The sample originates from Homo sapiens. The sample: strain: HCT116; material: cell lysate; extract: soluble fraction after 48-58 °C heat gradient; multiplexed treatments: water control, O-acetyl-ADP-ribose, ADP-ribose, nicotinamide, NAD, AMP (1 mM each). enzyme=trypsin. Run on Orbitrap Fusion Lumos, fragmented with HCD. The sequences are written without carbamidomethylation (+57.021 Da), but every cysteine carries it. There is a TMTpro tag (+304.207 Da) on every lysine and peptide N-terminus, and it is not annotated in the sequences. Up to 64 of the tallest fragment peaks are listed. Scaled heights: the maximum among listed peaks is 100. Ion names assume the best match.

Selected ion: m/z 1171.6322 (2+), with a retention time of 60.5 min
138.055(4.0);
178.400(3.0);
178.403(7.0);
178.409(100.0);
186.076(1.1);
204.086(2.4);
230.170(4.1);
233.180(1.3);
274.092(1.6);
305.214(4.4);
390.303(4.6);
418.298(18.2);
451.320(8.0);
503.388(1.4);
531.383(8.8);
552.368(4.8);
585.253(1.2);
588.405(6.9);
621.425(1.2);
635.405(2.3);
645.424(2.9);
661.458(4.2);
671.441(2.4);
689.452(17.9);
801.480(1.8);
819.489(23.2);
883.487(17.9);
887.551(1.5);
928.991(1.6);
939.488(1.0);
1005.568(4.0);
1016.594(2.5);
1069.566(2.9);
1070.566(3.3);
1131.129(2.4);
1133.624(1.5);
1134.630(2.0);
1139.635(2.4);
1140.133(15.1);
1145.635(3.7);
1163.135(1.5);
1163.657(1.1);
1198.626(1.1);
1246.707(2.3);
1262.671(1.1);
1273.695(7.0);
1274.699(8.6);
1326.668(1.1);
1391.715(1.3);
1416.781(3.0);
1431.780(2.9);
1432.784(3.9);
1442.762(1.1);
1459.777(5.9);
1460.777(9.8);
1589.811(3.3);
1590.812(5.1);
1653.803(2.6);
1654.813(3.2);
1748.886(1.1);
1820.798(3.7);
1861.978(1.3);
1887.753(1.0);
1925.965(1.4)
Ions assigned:
* 451.320 = y1 +K
* 552.368 = y2 +T
* 883.487 = y5 +PSM(+15.99)
* 1069.566 = y6 +W
* 1326.668 = y8 +EQ
* 1653.803 = y11 +PTE
* 418.298 = b1 +L
* 531.383 = b2 +L
* 588.405 = b3 +G
* 689.452 = b4 +T
* 887.551 = b6 +PT
* 1016.594 = b7 +E
* 1145.635 = b8 +E
* 1273.695 = b9 +Q
* 1459.777 = b10 +W
* 635.405 = y3-64
* 819.489 = y5-64
* 1005.568 = y6-64
* 1133.624 = y7-64
* 1262.671 = y8-64
* 1391.715 = y9-64
* 1589.811 = y11-64
* 671.441 = b4-18
* 390.303 = a1
* 503.388 = a2
* 661.458 = a4
* 1431.780 = a10
* 1139.635 = precursor-64(2+)
* 585.253 = PTEEQ internal
* 305.214 = cleaved tag
* 1070.566 = y6 M+1
* 1134.630 = y7-64 M+1
* 1274.699 = b9 M+1
* 1432.784 = a10 M+1
* 1460.777 = b10 M+1
* 1590.812 = y11-64 M+1
* 1654.813 = y11 M+1
Assignment: LLGTPTEEQWPSM(+15.99)TK, 99%
PTMs: oxidation on M13
Chemical formula: C92[13C]14H170N20[15N]4O32S
Theoretical neutral mass: 2341.2485 Da
Precursor error: +0.6 ppm
Bonds covered: 11 of 14
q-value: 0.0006
Source protein: Cyclin-dependent kinase 5 (CDK5, Q00535)
Species: Homo sapiens
Observed mass: 2341.250 Da